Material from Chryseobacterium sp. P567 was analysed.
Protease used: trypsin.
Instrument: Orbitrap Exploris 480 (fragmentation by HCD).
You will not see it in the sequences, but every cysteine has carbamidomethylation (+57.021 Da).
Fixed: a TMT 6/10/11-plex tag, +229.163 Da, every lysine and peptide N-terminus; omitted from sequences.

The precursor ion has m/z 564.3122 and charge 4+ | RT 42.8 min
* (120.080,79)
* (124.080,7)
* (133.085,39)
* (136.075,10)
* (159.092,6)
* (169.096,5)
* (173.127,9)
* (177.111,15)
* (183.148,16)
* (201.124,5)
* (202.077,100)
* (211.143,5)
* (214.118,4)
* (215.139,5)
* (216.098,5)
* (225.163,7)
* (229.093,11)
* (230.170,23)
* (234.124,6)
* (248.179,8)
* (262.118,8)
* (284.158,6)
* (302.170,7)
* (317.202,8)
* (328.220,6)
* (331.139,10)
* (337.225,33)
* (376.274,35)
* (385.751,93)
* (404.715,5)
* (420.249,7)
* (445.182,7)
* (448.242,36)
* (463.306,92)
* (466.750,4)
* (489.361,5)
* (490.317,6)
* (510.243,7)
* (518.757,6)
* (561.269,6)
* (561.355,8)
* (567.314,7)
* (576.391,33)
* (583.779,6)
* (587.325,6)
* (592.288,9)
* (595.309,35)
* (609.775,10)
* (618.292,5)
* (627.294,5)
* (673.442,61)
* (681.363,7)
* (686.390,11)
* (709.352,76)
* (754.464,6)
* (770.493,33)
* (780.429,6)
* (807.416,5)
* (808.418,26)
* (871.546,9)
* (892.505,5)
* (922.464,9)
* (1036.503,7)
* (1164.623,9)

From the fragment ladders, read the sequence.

Precursor m/z 564.3122, charge 4+, neutral mass 2253.220 Da.

y series, read from the C-terminus, beginning at water plus a proton (19.018):
y1 376.274: +357.256 = K(+229.16)
y2 463.306: +87.032 = S
y3 576.391: +113.085 = L/I
y4 673.442: +97.051 = P
y5 770.493: +97.051 = P
y6 871.546: +101.053 = T
MH+ exceeds the last y ion by 1382.68, corresponding to residues left unassigned

b series read N-terminus first; origin at a proton (1.007):
b1 317.202: +316.195 = S with the terminal +229.16
b2 448.242: +131.040 = M
b3 595.309: +147.067 = F
b4 709.352: +114.043 = N
b5 808.418: +99.066 = V
b6 922.464: +114.046 = N
b7 1036.503: +114.039 = N

Given the precursor mass, the b ion at 1036.503 and the y ion at 871.546 break bonds that are 347.19 apart: residues left unassigned

Sequence with mass gaps: SMFNVNN(347.19 Da)TPPLSK. Read L as L or I.

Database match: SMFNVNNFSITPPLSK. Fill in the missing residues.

FSI weighs 347.185, for the gap of 347.19.
The whole peptide comes to 2253.223 Da, against 2253.220 measured.

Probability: 0.99
Annotation: 120.080 = immonium F | 173.127 = internal SI-CO | 183.148 = internal PL-CO | 201.124 = internal SI | 211.143 = internal PL | 214.118 = internal NV | 215.139 = internal IT | 229.093 = internal NN | 230.170 = whole tag | 234.124 = internal FN-CO | 262.118 = internal FN | 284.158 = internal SIT-H2O | 302.170 = internal SIT | 317.202 = b1 | 328.220 = y4-H2O(2+) | 337.225 = y4(2+) | 376.274 = y1 | 385.751 = y5(2+) | 420.249 = a2 | 448.242 = b2 | 463.306 = y2 | 567.314 = a3 | 576.391 = y3 | 595.309 = b3 | 673.442 = y4 | 709.352 = b4 | 770.493 = y5 | 780.429 = a5 | 808.418 = b5 | 871.546 = y6 | 922.464 = b6 | 1036.503 = b7